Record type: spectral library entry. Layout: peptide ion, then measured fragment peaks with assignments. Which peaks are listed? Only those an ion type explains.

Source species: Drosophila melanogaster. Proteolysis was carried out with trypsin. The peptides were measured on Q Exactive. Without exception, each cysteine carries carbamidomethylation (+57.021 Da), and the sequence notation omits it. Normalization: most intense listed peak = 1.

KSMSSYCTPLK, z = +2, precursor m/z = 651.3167
(101.107 0.047) a1
(129.102 1.000) y1-H2O
(130.086 0.110) y1-NH3
(136.075 0.042) imm. Y
(147.112 0.187) y1
(216.135 0.103) b2
(357.249 0.124) y3
(642.307 0.166) precursor-H2O^2
(868.417 0.082) y7
(955.454 0.193) y8
(1086.494 0.173) y9
(1155.507 0.095) b10
(1173.528 0.365) y10
Confidence in the match: 0.99

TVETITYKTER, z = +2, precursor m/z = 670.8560
(136.076 0.441) imm. Y
(173.128 1.000) a2
(175.119 0.380) y1
(201.123 0.399) b2
(562.291 0.138) y9-NH3^2
(696.366 0.100) y5
(797.407 0.429) y6
(910.492 0.241) y7
(1011.545 0.112) y8
(1140.585 0.608) y9
Confidence in the match: 0.99

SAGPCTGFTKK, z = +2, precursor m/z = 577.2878
(84.081 0.494) imm. K-NH3
(129.102 1.000) y1-H2O
(131.081 0.559) a2
(147.113 0.380) y1
(159.076 0.422) b2
(376.256 0.132) y3
(469.744 0.438) y8^2
(498.253 0.744) y9^2
(533.775 0.121) y10^2
(580.347 0.165) y5
(681.388 0.273) y6
(841.424 0.164) y7
(938.477 0.175) y8
(995.492 0.161) y9
Confidence in the match: 0.99

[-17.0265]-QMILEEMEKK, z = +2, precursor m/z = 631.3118
(101.071 0.213) imm. Q
(102.055 0.117) imm. E
(104.053 0.080) imm. M
(129.102 0.955) y1-H2O
(130.086 0.289) y1-NH3
(147.113 0.550) y1
(243.080 0.080) b2
(275.207 0.421) y2
(328.169 0.214) a3
(356.164 0.587) b3
(404.251 0.114) y3
(453.733 0.287) y7^2
(469.247 0.126) b4
(535.291 0.231) y4
(646.325 0.109) y5-H2O
(664.332 0.455) y5
(793.372 1.000) y6
(906.458 0.719) y7
Confidence in the match: 0.99

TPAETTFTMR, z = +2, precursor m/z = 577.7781
(84.045 0.187) imm. E-H2O
(102.055 0.086) imm. E
(120.081 0.209) imm. F
(141.102 0.329) PA-CO internal
(169.097 0.415) PA internal
(171.113 0.610) a2
(175.119 0.251) y1
(199.107 0.484) b2
(252.134 0.166) b3-H2O
(270.145 0.213) b3
(298.140 0.164) PAE internal
(399.185 0.148) b4
(407.206 0.122) y3
(518.248 0.068) y9-H2O^2
(527.255 0.550) y9^2
(554.276 0.164) y4
(655.322 0.297) y5
(756.371 0.829) y6
(867.395 0.071) y7-H2O
(885.410 0.725) y7
(956.449 1.000) y8
Confidence in the match: 0.99